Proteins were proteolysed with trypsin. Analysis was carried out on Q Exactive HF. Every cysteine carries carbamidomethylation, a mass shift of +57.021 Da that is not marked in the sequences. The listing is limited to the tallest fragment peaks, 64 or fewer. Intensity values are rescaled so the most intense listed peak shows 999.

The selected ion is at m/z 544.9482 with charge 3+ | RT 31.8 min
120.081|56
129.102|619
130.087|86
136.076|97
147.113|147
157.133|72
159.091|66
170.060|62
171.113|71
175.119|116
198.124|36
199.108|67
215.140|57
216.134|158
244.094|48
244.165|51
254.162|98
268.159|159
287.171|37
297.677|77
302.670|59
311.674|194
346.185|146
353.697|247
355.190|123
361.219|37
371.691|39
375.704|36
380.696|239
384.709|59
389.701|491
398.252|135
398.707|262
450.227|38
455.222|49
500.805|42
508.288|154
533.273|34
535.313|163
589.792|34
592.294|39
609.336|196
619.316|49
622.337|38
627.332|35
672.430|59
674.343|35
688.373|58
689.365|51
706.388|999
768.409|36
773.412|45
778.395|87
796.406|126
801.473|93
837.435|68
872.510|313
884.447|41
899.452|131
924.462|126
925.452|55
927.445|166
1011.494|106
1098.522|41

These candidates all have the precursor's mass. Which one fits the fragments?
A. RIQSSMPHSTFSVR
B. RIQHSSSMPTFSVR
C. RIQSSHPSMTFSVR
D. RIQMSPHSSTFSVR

(B)
How many b and y ions does each candidate match? 5 for A, 19 for B, 7 for C and 5 for D.

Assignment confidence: 0.99
Matched peaks: 120.081 Imm-F, 171.113 PT-CO internal, 175.119 y1, 199.108 PT internal, 268.159 b4++, 302.670 b5-H2O++, 311.674 b5++, 346.185 b6-H2O++, 353.697 y6++, 355.190 b6++, 361.219 y3, 389.701 b7-H2O++, 398.252 b3, 398.707 b7++, 455.222 b8-H2O++, 508.288 y4, 535.313 b4, 609.336 y5, 622.337 b5, 688.373 y6-H2O, 689.365 y6-NH3, 706.388 y6, 768.409 a7, 778.395 b7-H2O, 796.406 b7, 837.435 y7, 899.452 a8, 924.462 y8, 927.445 b8, 1011.494 y9, 1098.522 y10
Probably mixed in: SKAEALELVK (2+, m/z 544.32): 147.113 y1, 216.134 b2, 287.171 b3, 672.430 y6, 801.473 y7, 872.510 y8